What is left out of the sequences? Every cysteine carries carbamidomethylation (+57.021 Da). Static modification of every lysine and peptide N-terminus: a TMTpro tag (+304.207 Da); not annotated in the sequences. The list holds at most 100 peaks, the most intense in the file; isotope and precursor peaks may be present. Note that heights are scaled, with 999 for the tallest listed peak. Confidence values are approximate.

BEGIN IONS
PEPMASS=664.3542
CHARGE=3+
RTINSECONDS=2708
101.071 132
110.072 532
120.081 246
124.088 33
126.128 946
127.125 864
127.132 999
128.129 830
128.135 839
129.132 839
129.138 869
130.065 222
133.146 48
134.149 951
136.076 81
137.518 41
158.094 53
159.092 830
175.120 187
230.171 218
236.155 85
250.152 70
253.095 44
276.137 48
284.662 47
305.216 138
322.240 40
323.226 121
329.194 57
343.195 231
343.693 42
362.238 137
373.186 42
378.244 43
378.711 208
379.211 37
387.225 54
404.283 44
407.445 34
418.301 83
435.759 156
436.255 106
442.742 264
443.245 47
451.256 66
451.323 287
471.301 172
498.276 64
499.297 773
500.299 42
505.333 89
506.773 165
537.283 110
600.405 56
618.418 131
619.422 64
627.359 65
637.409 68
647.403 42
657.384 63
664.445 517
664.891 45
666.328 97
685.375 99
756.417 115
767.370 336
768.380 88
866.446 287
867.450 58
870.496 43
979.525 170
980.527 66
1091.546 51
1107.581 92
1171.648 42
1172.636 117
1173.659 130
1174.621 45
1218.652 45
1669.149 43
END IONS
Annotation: 175.120 (y1), 537.283 (y4), 666.328 (y5), 767.370 (y6), 866.446 (y7), 979.525 (y8), 1107.581 (y9), 362.238 (b1), 499.297 (b2), 250.152 (b2++), 685.375 (b3), 343.195 (b3++), 756.417 (b4), 378.711 (b4++), 442.742 (b5++), 506.773 (b6++), 158.094 (y1-NH3), 373.186 (y3-NH3), 471.301 (a2), 657.384 (a3), 276.137 (internal FQ), 101.071 (imm Q), 110.072 (imm H), 120.081 (imm F), 159.092 (imm W), 305.216 (whole tag), 126.128 (reporter), 127.125 (reporter), 127.132 (reporter), 128.129 (reporter), 128.135 (reporter), 129.132 (reporter), 129.138 (reporter), 133.146 (reporter), 134.149 (reporter), 343.693 (b3++ M+1), 379.211 (b4++ M+1), 443.245 (b5++ M+1), 500.299 (b2 M+1), 768.380 (y6 M+1), 867.450 (y7 M+1), 980.527 (y8 M+1)
Peptide matches:
- GHWAQQLVTEFQSR (99%)
PTMs: only the fixed ones | Intensity explained: 79% | Cleavages seen: 11 of 13 | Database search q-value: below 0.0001 | Species: Mus musculus

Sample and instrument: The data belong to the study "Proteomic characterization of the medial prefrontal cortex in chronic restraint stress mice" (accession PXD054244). The sample is from Mus musculus. The digest was prepared with trypsin. Run on Orbitrap Fusion Lumos.